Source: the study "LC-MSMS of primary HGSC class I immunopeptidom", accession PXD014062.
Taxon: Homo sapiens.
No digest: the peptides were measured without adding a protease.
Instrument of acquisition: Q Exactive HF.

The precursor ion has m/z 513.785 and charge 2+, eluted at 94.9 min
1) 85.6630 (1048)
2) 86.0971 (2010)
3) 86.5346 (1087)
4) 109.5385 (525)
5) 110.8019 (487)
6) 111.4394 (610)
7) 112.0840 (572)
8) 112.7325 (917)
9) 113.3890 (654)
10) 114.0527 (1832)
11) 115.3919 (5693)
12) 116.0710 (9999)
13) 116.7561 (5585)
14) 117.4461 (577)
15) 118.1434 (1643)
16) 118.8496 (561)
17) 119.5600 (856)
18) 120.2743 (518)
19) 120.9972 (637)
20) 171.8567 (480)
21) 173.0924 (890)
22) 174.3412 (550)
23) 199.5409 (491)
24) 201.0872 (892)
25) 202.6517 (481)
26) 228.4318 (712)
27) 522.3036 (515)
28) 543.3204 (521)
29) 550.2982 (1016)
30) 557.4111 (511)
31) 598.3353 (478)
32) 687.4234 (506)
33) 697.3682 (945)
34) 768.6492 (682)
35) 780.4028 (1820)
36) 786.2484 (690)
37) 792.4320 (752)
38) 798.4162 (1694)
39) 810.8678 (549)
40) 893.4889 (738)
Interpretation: AEIVHFTLP, probability 0.99
Modifications: none
Intensity explained: 40%
Backbone bonds with an ion: 5 of 8
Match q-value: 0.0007
Species: Homo sapiens
Neutral mass: 1025.555 Da
Annotated peaks: y1 116.0710; b2 201.0872; b5 550.2982; b6 697.3682; b7 798.4162; b7-H2O 780.4028; b8-H2O 893.4889; a2 173.0924; a5 522.3036; imm L/I 86.0971